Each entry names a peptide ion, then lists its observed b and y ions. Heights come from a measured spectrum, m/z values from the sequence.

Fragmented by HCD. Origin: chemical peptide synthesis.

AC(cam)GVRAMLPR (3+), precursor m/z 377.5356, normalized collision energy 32
175.119 | 27.0 (y1)
232.075 | 4.0 (b2)
272.172 | 18.0 (y2)
372.221 | 4.0 (y6^2)
385.256 | 8.0 (y3)
421.755 | 7.0 (y7^2)
450.266 | 100.0 (y8^2)
516.296 | 9.0 (y4)
530.281 | 70.0 (y9^2)
544.266 | 2.0 (b5)
587.333 | 18.0 (y5)

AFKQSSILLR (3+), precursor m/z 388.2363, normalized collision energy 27
175.119 | 20.0 (y1)
201.147 | 5.0 (y3^2)
219.113 | 5.0 (b2)
257.689 | 2.0 (y4^2)
288.203 | 34.0 (y2)
325.169 | 2.0 (b6^2)
347.208 | 2.0 (b3)
401.287 | 100.0 (y3)
472.798 | 15.0 (y8^2)
475.266 | 4.0 (b4)
514.371 | 31.0 (y4)
546.332 | 5.0 (y9^2)
562.298 | 3.0 (b5)
601.403 | 7.0 (y5)
649.330 | 11.0 (b6)
688.435 | 9.0 (y6)
762.414 | 2.0 (b7)
816.494 | 12.0 (y7)

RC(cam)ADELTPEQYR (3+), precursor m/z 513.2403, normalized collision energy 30
175.119 | 6.0 (y1)
316.626 | 2.0 (b5^2)
317.139 | 2.0 (b2)
338.182 | 2.0 (y2)
346.672 | 54.0 (y5^2)
388.176 | 2.0 (b3)
397.196 | 5.0 (y6^2)
423.692 | 19.0 (b7^2)
466.241 | 14.0 (y3)
503.203 | 16.0 (b4)
595.283 | 18.0 (y4)
632.246 | 59.0 (b5)
692.336 | 100.0 (y5)
745.330 | 48.0 (b6)
793.384 | 11.0 (y6)
846.377 | 17.0 (b7)

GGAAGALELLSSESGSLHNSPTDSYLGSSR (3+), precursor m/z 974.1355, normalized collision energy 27
175.119 | 2.0 (y1)
186.087 | 20.0 (b3)
257.124 | 11.0 (b4)
262.151 | 2.0 (y2)
314.146 | 13.0 (b5)
349.183 | 2.0 (y3)
385.183 | 32.0 (b6)
406.204 | 8.0 (y4)
498.267 | 18.0 (b7)
519.289 | 4.0 (y5)
627.310 | 19.0 (b8)
682.352 | 3.0 (y6)
710.826 | 8.0 (y13^2)
740.394 | 20.0 (b9)
767.368 | 4.0 (y14^2)
769.384 | 20.0 (y7)
810.884 | 3.0 (y15^2)
839.395 | 11.0 (y16^2)
853.478 | 13.0 (b10)
876.432 | 2.0 (b19^2)
882.911 | 17.0 (y17^2)
884.411 | 3.0 (y8)
940.510 | 5.0 (b11)
947.432 | 13.0 (y18^2)
968.474 | 11.0 (b21^2)
985.458 | 2.0 (y9)
990.948 | 36.0 (y19^2)
1034.464 | 100.0 (y20^2)
1076.511 | 1.0 (b23^2)
1082.511 | 24.0 (y10)
1091.006 | 66.0 (y21^2)
1147.548 | 55.0 (y22^2)
1169.543 | 10.0 (y11)
1212.070 | 62.0 (y23^2)
1268.612 | 47.0 (y24^2)
1283.586 | 13.0 (y12)
1304.130 | 12.0 (y25^2)
1332.641 | 32.0 (y26^2)
1368.160 | 3.0 (y27^2)
1420.645 | 8.0 (y13)
1677.783 | 1.0 (y16)

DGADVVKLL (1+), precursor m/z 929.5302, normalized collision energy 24
359.120 | 5.0 (b4)
373.281 | 30.0 (y3)
458.188 | 30.0 (b5)
472.349 | 13.0 (y4)
557.257 | 43.0 (b6)
571.418 | 4.0 (y5)
685.352 | 18.0 (b7)
686.445 | 2.0 (y6)
798.436 | 100.0 (b8)
814.503 | 13.0 (y8)

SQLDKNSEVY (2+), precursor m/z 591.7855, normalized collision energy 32
182.081 | 89.0 (y1)
216.098 | 100.0 (b2)
281.150 | 29.0 (y2)
329.182 | 11.0 (b3)
387.193 | 3.0 (b7^2)
444.209 | 9.0 (b4)
451.714 | 6.0 (b8^2)
572.304 | 5.0 (b5)
686.347 | 14.0 (b6)
739.362 | 5.0 (y6)
773.379 | 17.0 (b7)
854.389 | 12.0 (y7)
902.421 | 81.0 (b8)
967.473 | 28.0 (y8)
1001.490 | 14.0 (b9)

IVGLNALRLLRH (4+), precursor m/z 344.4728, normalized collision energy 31
156.077 | 26.0 (y1)
213.160 | 10.0 (b2)
270.181 | 8.0 (b3)
312.178 | 3.0 (y2)
347.727 | 3.0 (y5^2)
404.269 | 13.0 (y6^2)
419.269 | 9.0 (b8^2)
425.262 | 4.0 (y3)
439.788 | 29.0 (y7^2)
475.811 | 1.0 (b9^2)
496.809 | 100.0 (y8^2)
497.308 | 48.0 (b5)
538.346 | 8.0 (y4)
553.351 | 15.0 (y9^2)
568.345 | 2.0 (b6)
581.862 | 80.0 (y10^2)
837.531 | 2.0 (b8)

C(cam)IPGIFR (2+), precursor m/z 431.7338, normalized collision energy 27
175.119 | 2.0 (y1)
274.122 | 10.0 (b2)
295.176 | 19.0 (y5^2)
492.293 | 5.0 (y4)
589.346 | 100.0 (y5)

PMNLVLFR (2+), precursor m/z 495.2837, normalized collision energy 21
229.101 | 38.5 (b2)
343.143 | 23.1 (b3)
435.271 | 23.1 (y3)
456.228 | 15.4 (b4)
534.340 | 30.8 (y4)
555.296 | 7.7 (b5)
647.424 | 15.4 (y5)
761.467 | 100.0 (y6)
892.507 | 30.8 (y7)